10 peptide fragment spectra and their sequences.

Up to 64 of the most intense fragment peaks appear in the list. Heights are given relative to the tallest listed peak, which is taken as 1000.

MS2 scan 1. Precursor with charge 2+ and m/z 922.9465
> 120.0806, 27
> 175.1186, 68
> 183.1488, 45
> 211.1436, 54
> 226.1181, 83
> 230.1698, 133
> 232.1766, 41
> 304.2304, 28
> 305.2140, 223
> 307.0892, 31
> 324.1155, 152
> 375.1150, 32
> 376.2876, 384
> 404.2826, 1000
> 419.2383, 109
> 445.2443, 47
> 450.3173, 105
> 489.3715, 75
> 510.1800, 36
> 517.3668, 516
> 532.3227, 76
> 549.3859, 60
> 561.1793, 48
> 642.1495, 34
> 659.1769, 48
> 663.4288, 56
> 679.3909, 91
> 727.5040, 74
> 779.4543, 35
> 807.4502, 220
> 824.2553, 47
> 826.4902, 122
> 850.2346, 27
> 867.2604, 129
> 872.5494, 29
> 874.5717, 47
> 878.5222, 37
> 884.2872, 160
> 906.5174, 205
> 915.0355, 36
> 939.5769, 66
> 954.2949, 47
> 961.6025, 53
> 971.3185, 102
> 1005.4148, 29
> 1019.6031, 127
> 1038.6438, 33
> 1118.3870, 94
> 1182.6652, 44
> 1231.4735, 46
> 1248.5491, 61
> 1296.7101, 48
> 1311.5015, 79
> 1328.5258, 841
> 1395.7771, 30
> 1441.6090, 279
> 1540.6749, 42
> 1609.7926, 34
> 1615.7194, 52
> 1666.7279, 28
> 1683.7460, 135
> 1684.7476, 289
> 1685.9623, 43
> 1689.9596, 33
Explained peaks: 120.0806 is imm. F, 175.1186 is y1, 183.1488 is internal IP-CO, 211.1436 is internal IP, 226.1181 is internal PQ, 305.2140 is whole tag, 307.0892 is y2-NH3, 324.1155 is y2, 375.1150 is internal PQC[+45.9877], 376.2876 is a1, 404.2826 is b1, 445.2443 is internal PLFS, 489.3715 is a2, 510.1800 is y4, 517.3668 is b2, 561.1793 is internal PQC[+45.9877]GE, 642.1495 is y5-NH3, 659.1769 is y5, 727.5040 is b4, 867.2604 is y7-NH3, 874.5717 is b5, 884.2872 is y7, 954.2949 is y8-NH3, 961.6025 is b6, 971.3185 is y8, 1118.3870 is y9, 1231.4735 is y10, 1311.5015 is y11-NH3, 1328.5258 is y11, 1441.6090 is y12
Assignment: [+304.2071]-VIPLFSPQC[+45.9877]GEC[+45.9877]R (0.90)

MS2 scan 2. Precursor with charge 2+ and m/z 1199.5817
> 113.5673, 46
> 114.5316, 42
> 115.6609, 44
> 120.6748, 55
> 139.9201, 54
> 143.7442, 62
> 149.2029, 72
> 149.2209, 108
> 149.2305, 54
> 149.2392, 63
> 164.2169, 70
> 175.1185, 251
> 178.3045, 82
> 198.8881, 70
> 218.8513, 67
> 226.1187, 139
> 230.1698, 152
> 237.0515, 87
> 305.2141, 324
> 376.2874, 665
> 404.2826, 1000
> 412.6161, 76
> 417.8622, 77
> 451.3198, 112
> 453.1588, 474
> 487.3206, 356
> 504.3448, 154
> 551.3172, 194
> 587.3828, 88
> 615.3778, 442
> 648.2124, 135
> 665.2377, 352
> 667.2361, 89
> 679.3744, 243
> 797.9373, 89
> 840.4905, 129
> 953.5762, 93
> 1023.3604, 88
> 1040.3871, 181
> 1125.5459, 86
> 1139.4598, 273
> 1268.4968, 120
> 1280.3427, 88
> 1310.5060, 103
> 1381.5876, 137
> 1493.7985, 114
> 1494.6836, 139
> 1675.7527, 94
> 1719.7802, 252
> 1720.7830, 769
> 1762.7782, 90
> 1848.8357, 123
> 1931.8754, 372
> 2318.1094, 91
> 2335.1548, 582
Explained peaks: 175.1185 is y1, 226.1187 is internal QP, 305.2141 is whole tag, 376.2874 is a1, 404.2826 is b1, 453.1588 is y3, 487.3206 is b2-CH4SO, 551.3172 is b2, 615.3778 is b3-CH4SO, 648.2124 is y5-NH3, 665.2377 is y5, 679.3744 is b3, 840.4905 is b5-CH4SO, 953.5762 is b6-CH4SO, 1023.3604 is y8-NH3, 1040.3871 is y8, 1139.4598 is y9, 1268.4968 is y10, 1381.5876 is y11, 1719.7802 is y14
Assignment: [+304.2071]-VM[+15.9949]QPQILEVNFNPDC[+45.9877]ER (0.90)

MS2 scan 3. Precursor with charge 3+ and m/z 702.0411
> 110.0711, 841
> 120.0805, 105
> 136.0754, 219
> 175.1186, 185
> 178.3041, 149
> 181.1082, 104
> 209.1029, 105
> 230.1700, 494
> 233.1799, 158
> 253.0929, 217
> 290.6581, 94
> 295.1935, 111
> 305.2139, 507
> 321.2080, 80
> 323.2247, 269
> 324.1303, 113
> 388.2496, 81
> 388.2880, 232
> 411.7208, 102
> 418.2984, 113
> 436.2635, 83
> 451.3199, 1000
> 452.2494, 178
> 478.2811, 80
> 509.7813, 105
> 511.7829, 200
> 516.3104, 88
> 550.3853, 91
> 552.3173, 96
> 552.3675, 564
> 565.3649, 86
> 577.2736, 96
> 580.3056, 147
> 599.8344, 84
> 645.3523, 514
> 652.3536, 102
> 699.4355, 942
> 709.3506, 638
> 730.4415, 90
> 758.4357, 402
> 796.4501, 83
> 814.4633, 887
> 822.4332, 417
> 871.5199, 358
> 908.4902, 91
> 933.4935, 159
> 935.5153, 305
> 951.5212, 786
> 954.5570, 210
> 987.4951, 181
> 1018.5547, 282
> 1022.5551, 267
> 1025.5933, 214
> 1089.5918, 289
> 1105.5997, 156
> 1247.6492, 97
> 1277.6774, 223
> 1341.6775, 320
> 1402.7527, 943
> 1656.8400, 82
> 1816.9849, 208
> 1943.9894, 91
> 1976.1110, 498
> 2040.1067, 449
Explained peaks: 110.0711 is imm. H, 120.0805 is imm. F, 181.1082 is internal AH-CO, 209.1029 is internal AH, 253.0929 is internal HD, 305.2139 is whole tag, 324.1303 is internal AHD, 451.3199 is y1, 452.2494 is b1, 511.7829 is y6(2+), 516.3104 is b2-CH4SO, 552.3173 is a2, 552.3675 is y2, 580.3056 is b2, 645.3523 is b3-CH4SO, 699.4355 is y3, 709.3506 is b3, 758.4357 is b4-CH4SO, 796.4501 is y4-H2O, 814.4633 is y4, 822.4332 is b4, 871.5199 is b5-CH4SO, 935.5153 is b5, 951.5212 is y5, 1018.5547 is b6-CH4SO, 1022.5551 is y6, 1089.5918 is b7-CH4SO, 1105.5997 is y7-CH4SO, 1341.6775 is b9-CH4SO
Assignment: [TMTpro]-M[Oxidation]QELLM[Oxidation]AHDFTK[TMTpro] (0.99)
Order not fixed by the main ion series: none

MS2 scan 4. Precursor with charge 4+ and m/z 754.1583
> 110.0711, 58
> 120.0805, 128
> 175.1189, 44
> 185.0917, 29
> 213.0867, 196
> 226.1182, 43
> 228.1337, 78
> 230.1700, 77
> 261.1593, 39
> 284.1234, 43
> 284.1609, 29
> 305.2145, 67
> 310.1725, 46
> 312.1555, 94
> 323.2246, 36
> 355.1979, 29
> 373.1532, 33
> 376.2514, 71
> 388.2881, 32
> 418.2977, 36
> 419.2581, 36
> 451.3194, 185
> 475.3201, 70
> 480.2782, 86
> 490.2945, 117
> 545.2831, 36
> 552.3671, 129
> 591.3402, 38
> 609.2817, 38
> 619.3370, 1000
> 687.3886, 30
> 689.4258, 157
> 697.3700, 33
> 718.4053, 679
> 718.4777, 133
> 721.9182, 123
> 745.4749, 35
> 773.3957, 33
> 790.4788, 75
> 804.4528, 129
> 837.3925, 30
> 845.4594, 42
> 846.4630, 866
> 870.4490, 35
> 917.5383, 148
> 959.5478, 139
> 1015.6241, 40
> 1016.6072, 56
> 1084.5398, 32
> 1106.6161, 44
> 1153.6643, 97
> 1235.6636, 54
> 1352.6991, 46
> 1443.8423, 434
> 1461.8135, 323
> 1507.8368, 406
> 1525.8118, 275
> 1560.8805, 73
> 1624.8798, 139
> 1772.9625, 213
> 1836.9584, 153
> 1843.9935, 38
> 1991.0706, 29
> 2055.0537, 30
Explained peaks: 110.0711 is imm. H, 120.0805 is imm. F, 185.0917 is internal PD-CO, 213.0867 is internal PD, 226.1182 is internal PQ, 228.1337 is internal VQ, 261.1593 is internal IF, 284.1234 is internal APD, 305.2145 is whole tag, 312.1555 is internal PDV, 373.1532 is internal PQM[Oxidation], 419.2581 is b2, 451.3194 is y1, 490.2945 is b3, 552.3671 is y2, 591.3402 is a4, 609.2817 is internal PQM[Oxidation]HV, 619.3370 is b4, 689.4258 is y3, 718.4053 is b5, 804.4528 is y4, 846.4630 is b6, 870.4490 is y12(2+), 917.5383 is y5, 959.5478 is b7, 1016.6072 is y6, 1106.6161 is b8, 1153.6643 is y7, 1461.8135 is y10-CH4SO, 1525.8118 is y10, 1560.8805 is y11-CH4SO, 1624.8798 is y11, 1772.9625 is y13-CH4SO, 1836.9584 is y13, 1843.9935 is y14-CH4SO, 1991.0706 is y15-CH4SO, 2055.0537 is y15
Assignment: [TMTpro]-GGAEVQIFAPDVPQM[Oxidation]HVIDHTK[TMTpro] (0.99)
Order not fixed by the main ion series: G1-G2, P13-M15

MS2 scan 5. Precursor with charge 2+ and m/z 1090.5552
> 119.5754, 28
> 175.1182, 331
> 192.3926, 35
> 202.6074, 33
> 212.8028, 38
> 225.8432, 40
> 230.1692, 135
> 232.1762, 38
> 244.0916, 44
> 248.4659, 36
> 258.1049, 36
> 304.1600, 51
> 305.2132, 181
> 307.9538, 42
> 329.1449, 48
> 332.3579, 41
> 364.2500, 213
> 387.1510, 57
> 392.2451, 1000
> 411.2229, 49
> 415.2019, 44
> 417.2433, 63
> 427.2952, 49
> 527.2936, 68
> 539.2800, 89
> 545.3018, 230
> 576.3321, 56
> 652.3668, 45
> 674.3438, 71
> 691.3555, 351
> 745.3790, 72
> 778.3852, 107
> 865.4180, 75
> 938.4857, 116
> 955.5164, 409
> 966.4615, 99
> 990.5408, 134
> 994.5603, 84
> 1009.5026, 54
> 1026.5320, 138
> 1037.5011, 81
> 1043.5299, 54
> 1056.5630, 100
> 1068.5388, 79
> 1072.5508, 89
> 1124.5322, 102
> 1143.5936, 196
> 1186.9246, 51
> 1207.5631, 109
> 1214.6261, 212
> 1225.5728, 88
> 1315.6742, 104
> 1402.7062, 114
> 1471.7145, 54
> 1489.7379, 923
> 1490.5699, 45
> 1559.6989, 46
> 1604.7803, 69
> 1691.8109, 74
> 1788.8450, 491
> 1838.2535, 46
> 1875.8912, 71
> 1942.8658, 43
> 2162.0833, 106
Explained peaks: 175.1182 is y1, 258.1049 is internal EQ, 304.1600 is y2, 305.2132 is whole tag, 329.1449 is internal AEQ, 364.2500 is a1, 387.1510 is internal PSDS, 392.2451 is b1, 411.2229 is internal PIAE, 417.2433 is y3, 527.2936 is y4-H2O, 539.2800 is internal PIAEQ, 545.3018 is y4, 576.3321 is b3, 652.3668 is internal PIAEQI, 674.3438 is y5, 691.3555 is b4, 745.3790 is y6, 778.3852 is b5, 865.4180 is b6, 938.4857 is y8-NH3, 955.5164 is y8, 966.4615 is b7, 1009.5026 is a8, 1037.5011 is b8, 1056.5630 is y9, 1124.5322 is b9, 1143.5936 is y10, 1207.5631 is b10-H2O, 1214.6261 is y11, 1225.5728 is b10, 1315.6742 is y12, 1402.7062 is y13, 1489.7379 is y14, 1604.7803 is y15, 1691.8109 is y16, 1788.8450 is y17
Assignment: [TMTpro]-SPSDSSTASTPIAEQIER (0.99)
Order not fixed by the main ion series: P11-I12

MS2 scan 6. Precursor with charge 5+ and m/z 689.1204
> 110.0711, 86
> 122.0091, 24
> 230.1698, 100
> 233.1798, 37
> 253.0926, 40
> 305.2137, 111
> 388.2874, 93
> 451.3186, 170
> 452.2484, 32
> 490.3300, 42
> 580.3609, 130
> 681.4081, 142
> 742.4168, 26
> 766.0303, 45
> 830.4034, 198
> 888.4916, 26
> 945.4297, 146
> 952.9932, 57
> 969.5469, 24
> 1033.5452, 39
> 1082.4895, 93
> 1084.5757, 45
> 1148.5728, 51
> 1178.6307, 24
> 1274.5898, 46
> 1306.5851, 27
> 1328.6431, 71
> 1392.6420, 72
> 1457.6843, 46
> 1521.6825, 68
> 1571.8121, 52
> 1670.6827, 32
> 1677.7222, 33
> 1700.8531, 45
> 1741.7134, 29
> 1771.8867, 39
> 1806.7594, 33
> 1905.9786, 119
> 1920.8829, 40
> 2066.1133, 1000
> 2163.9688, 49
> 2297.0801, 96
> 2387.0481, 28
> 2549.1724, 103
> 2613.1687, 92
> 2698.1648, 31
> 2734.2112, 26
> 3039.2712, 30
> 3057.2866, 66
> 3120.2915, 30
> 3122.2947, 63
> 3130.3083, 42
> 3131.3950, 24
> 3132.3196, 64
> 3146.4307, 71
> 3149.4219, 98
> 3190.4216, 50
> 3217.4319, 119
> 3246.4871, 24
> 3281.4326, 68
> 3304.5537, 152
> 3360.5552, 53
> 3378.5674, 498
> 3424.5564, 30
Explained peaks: 110.0711 is imm. H, 305.2137 is whole tag, 451.3186 is y1, 452.2484 is b1, 580.3609 is y2, 681.4081 is y3, 742.4168 is internal GK[+304.2071]HD, 830.4034 is y4, 945.4297 is y5, 969.5469 is b3-CH4SO, 1033.5452 is b3, 1082.4895 is y6, 1084.5757 is b4-CH4SO, 1148.5728 is b4, 1306.5851 is b14(2+), 1328.6431 is b6-CH4SO, 1392.6420 is b6, 1457.6843 is b7-CH4SO, 1521.6825 is b7, 1571.8121 is y8, 1670.6827 is b8, 1677.7222 is b9-CH4SO, 1700.8531 is y9, 1741.7134 is b9, 1771.8867 is y10, 1806.7594 is b10-CH4SO, 1920.8829 is y11
Assignment: [+304.2071]-M[+15.9949]C[+45.9877]K[+304.2071]DEDEC[+45.9877]AEGK[+304.2071]HDC[+45.9877]TEK[+304.2071] (0.90)

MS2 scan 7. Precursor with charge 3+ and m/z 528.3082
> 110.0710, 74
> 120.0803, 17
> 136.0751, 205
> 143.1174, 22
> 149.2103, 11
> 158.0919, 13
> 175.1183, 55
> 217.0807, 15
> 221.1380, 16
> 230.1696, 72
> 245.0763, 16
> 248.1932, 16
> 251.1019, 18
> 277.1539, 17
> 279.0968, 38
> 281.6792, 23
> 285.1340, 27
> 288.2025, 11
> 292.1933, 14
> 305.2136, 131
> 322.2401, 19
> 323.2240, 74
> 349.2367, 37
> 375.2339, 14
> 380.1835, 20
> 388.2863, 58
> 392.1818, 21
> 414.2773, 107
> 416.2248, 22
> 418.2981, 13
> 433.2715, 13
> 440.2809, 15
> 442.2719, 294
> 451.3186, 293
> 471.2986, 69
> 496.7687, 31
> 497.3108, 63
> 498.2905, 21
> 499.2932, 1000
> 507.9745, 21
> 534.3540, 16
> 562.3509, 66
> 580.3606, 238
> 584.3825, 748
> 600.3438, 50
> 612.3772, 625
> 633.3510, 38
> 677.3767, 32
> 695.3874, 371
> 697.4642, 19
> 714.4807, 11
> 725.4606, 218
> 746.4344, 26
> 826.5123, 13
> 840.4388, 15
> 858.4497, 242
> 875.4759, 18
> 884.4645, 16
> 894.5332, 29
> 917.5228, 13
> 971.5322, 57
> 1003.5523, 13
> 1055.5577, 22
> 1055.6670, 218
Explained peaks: 110.0710 is imm. H, 136.0751 is imm. Y, 217.0807 is internal DE-CO, 245.0763 is internal DE, 251.1019 is internal YD-CO, 277.1539 is internal LY, 279.0968 is internal YD, 281.6792 is y2-H2O(2+), 305.2136 is whole tag, 392.1818 is internal LYD, 414.2773 is a1, 442.2719 is b1, 451.3186 is y1, 471.2986 is a2, 499.2932 is b2, 562.3509 is y2-H2O, 580.3606 is y2, 584.3825 is a3, 612.3772 is b3, 677.3767 is y3-H2O, 695.3874 is y3, 697.4642 is a4, 725.4606 is b4, 840.4388 is y4-H2O, 858.4497 is y4, 971.5322 is y5, 1003.5523 is b6
Assignment: [TMTpro]-HGILYDEK[TMTpro] (0.99)
Order not fixed by the main ion series: none

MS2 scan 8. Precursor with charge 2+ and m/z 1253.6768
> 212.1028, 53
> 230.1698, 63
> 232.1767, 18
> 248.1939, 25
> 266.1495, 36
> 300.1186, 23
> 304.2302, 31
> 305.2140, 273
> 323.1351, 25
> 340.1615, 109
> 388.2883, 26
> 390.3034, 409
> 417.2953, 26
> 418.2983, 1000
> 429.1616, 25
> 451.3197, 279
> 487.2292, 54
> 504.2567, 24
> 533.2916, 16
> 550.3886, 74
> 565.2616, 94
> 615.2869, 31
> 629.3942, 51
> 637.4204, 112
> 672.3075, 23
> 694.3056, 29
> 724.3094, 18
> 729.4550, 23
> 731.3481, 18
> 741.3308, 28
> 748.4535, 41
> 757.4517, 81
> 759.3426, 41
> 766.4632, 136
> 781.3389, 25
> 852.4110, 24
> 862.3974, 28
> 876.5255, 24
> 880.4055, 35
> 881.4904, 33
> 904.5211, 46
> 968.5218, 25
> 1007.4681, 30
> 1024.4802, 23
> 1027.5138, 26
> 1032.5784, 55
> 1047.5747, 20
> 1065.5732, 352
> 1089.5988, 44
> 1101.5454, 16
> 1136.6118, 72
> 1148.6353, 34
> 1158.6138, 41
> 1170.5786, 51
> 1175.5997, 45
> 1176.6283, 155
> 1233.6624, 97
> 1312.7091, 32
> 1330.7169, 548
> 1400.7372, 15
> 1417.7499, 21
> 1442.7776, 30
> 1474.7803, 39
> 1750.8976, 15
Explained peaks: 212.1028 is internal PN, 266.1495 is internal PPA, 300.1186 is internal PSD, 305.2140 is whole tag, 340.1615 is internal PNQ, 390.3034 is a1, 418.2983 is b1, 429.1616 is internal PSDE, 451.3197 is y1, 487.2292 is internal PNQF, 550.3886 is y2, 565.2616 is internal PPAPSD, 615.2869 is internal PNQFQ, 629.3942 is b3, 637.4204 is y3, 672.3075 is internal PNQFQG, 729.4550 is a4, 748.4535 is y4-H2O, 757.4517 is b4, 766.4632 is y4, 876.5255 is a5, 881.4904 is y5, 904.5211 is b5, 968.5218 is y6, 1032.5784 is b6, 1065.5732 is y7, 1089.5988 is b7, 1136.6118 is y8, 1148.6353 is a8, 1158.6138 is b8-H2O, 1176.6283 is b8, 1233.6624 is y9, 1312.7091 is y10-H2O, 1330.7169 is y10, 1417.7499 is y11, 1474.7803 is y12
Assignment: [TMTpro]-IPNQFQGSPPAPSDESVK[TMTpro] (0.99)
Order not fixed by the main ion series: P2-N3

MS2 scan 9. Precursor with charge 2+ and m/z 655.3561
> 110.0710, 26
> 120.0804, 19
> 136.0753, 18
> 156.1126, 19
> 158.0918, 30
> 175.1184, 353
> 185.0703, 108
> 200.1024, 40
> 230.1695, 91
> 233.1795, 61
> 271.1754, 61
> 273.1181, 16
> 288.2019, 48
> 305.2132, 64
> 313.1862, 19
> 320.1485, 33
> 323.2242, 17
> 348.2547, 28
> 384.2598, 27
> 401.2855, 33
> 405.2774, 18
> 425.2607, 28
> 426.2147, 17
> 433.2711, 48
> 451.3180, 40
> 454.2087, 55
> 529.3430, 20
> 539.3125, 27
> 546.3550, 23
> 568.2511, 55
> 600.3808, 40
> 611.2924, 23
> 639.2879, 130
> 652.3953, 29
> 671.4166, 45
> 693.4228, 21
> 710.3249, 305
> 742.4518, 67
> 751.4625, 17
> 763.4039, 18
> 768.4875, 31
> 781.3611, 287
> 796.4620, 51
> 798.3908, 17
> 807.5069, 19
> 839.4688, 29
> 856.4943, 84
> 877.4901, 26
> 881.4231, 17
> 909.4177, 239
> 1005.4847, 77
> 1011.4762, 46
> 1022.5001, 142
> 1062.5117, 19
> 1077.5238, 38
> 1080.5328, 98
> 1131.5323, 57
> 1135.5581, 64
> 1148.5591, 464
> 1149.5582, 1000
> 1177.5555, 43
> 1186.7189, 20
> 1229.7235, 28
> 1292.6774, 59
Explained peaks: 158.0918 is y1-NH3, 175.1184 is y1, 200.1024 is internal AQ, 271.1754 is y2-NH3, 288.2019 is y2, 305.2132 is whole tag, 313.1862 is internal AQL, 384.2598 is y3-NH3, 401.2855 is y3, 426.2147 is a1, 454.2087 is b1, 529.3430 is y4, 568.2511 is b2, 600.3808 is y5, 611.2924 is a3, 639.2879 is b3, 671.4166 is y6, 710.3249 is b4, 742.4518 is y7, 781.3611 is b5, 839.4688 is y8-NH3, 856.4943 is y8, 881.4231 is a6, 909.4177 is b6, 1005.4847 is b7-NH3, 1022.5001 is b7
Assignment: [+304.2071]-C[+45.9877]NAAAQLIR (0.90)

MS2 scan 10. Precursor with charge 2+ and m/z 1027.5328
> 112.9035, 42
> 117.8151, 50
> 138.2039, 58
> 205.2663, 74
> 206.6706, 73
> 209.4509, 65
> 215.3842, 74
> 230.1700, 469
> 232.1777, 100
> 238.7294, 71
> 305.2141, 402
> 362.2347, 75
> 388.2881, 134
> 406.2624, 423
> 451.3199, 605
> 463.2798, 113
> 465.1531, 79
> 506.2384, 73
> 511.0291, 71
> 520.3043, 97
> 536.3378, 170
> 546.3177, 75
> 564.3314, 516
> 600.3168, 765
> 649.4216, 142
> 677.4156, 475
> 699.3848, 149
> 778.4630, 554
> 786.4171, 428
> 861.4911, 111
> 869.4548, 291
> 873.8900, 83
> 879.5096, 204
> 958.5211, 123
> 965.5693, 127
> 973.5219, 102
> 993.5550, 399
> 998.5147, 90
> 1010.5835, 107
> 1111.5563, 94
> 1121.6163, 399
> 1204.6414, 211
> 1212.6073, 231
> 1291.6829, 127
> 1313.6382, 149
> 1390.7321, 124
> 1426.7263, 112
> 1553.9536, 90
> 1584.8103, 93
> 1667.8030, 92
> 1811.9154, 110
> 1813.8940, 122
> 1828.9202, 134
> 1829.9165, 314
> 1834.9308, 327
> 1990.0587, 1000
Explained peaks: 305.2141 is whole tag, 406.2624 is b1, 451.3199 is y1, 463.2798 is b2, 536.3378 is a3, 546.3177 is b3-H2O, 564.3314 is b3, 600.3168 is y2, 649.4216 is a4, 677.4156 is b4, 699.3848 is y3, 778.4630 is b5, 786.4171 is y4, 869.4548 is y5-CH4SO, 879.5096 is b6, 993.5550 is b7, 1111.5563 is y7-CH4SO, 1121.6163 is b8, 1204.6414 is b9-CH4SO, 1212.6073 is y8-CH4SO, 1291.6829 is b10-CH4SO, 1426.7263 is y10-CH4SO, 1584.8103 is y12-CH4SO
Assignment: [+304.2071]-TGTLTTNQM[+15.9949]SVC[+45.9877]K[+304.2071] (0.90)

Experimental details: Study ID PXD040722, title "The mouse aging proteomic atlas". The sample derives from Mus musculus. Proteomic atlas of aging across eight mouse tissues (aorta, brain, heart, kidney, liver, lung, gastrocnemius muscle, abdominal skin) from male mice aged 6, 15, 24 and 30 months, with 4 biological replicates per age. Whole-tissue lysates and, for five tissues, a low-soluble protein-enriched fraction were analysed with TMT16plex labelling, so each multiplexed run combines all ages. The protease used was trypsin. Spectra from Orbitrap Fusion Lumos.